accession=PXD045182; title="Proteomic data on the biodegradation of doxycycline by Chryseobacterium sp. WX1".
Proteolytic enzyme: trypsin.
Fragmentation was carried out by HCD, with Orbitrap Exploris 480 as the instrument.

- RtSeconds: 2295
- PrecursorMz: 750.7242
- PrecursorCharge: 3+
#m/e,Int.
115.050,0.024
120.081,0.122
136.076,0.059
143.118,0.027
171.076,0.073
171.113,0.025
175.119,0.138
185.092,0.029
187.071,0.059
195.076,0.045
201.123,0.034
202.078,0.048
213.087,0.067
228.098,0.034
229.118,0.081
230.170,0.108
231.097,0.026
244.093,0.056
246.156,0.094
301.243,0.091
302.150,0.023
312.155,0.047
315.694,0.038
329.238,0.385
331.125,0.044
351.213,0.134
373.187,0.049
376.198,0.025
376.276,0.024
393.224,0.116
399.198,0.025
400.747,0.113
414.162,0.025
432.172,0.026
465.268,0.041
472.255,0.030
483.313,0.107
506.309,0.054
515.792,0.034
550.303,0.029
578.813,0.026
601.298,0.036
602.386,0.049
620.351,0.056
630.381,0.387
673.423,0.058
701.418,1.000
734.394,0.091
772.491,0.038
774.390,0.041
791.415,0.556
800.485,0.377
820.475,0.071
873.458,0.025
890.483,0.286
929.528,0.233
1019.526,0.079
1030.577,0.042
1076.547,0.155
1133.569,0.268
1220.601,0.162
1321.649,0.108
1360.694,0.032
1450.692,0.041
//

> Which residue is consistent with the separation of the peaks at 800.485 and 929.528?
The step is 129.043; glutamate (E) has residue mass 129.043 and matches it.

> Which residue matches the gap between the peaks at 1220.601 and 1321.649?
The gap comes to 101.048. The residue that fits is threonine (T), residue mass 101.048.

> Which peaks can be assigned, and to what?
175.119  y1
246.156  y2
393.224  y3
506.309  y4
620.351  y5
734.394  y6
791.415  y7
890.483  y8
1019.526  y9
1076.547  y10
1133.569  y11
1220.601  y12
1321.649  y13
1450.692  y14
329.238  b1
483.313  b3
630.381  b4
701.418  b5
800.485  b6
929.528  b7
1030.577  b8
1360.694  b12
376.198  y3-17
774.390  y7-17
873.458  y8-17
301.243  a1
602.386  a4
673.423  a5
772.491  a6
115.050  internal GG
143.118  internal AV-28
171.113  internal AV
187.071  internal GE
201.123  internal VE-28
213.087  internal ET-18
229.118  internal VE
231.097  internal ET
244.093  internal GGE
302.150  internal PGF
331.125  internal SGGE
373.187  internal PGFA
399.198  internal GNNL
472.255  internal PGFAV
601.298  internal PGFAVE
120.081  immonium F
230.170  tag ion

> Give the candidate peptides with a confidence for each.
(tmt)-VPGFAVETSGGEVGNNLFAR
Match probability: 0.90

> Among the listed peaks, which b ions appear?
b1, b3, b4, b5, b6, b7, b8 and b12.

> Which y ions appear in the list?
y1, y2, y3, y4, y5, y6, y7, y8, y9, y10, y11, y12, y13 and y14.

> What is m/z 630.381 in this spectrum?
The peak at m/z 630.381 is the ion b4, which here means the first 4 residues (VPGF), charge 1+.